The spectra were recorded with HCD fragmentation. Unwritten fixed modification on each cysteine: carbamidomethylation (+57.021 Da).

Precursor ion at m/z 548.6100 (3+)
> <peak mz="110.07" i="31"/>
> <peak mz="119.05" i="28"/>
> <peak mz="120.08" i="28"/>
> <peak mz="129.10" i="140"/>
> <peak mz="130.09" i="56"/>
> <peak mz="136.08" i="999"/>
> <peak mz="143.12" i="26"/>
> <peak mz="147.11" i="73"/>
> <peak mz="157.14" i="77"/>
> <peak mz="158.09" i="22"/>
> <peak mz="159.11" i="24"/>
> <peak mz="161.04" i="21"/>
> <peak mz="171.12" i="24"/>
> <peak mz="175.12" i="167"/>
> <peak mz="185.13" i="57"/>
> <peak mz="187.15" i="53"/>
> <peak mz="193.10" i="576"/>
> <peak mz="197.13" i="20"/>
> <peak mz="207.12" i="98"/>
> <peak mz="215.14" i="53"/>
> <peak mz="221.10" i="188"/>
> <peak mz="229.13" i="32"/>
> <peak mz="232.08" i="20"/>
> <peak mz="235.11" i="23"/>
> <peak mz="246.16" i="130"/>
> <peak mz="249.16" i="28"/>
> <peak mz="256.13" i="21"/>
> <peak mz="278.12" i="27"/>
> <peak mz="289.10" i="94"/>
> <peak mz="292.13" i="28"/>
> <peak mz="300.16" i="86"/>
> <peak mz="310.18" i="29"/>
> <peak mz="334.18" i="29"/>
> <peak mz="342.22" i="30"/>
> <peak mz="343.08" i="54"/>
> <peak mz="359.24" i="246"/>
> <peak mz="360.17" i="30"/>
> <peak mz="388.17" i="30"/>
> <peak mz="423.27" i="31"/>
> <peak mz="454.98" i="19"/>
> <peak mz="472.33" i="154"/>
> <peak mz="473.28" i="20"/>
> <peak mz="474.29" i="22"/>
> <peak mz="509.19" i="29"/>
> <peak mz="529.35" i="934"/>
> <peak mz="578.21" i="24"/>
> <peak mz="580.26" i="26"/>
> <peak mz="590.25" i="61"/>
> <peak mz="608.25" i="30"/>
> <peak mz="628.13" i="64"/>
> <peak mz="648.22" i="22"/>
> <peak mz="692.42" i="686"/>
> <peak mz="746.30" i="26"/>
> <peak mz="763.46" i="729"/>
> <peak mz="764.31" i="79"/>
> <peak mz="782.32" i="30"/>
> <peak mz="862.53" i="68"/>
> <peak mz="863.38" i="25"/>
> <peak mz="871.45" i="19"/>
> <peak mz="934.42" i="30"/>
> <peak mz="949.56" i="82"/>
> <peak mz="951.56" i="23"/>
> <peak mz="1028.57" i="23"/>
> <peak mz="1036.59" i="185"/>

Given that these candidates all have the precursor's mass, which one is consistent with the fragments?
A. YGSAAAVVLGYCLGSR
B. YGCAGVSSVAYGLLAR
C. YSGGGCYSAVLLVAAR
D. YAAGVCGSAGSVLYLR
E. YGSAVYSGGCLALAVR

B fits best. The b and y ions that match come to 2 for A, 14 for B, 3 for C, 2 for D and 3 for E.

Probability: 90%
Assigned peaks: 136.08 imm Y, 529.35 y5, 763.46 y7, 692.42 y6, 193.10 a2, 359.24 y3, 221.10 b2, 1036.59 y10, 175.12 y1, 472.33 y4, 246.16 y2, 207.12 int AY-CO, 289.10 int GCA, 949.56 y9, 764.31 b8-H2O, 157.14 int LA-CO, 862.53 y8, 590.25 b6-H2O, 185.13 int LA, 229.13 y2-NH3, 608.25 b6, 934.42 b10-H2O, 782.32 b8, 342.22 y3-NH3, 388.17 int CAGV, 509.19 b5, 334.18 int VAY, 292.13 int AYG, 580.26 a6, 143.12 int VA-CO, 863.38 b9-H2O, 171.12 int VA, 235.11 int AY, 158.09 y1-NH3, 232.08 int CA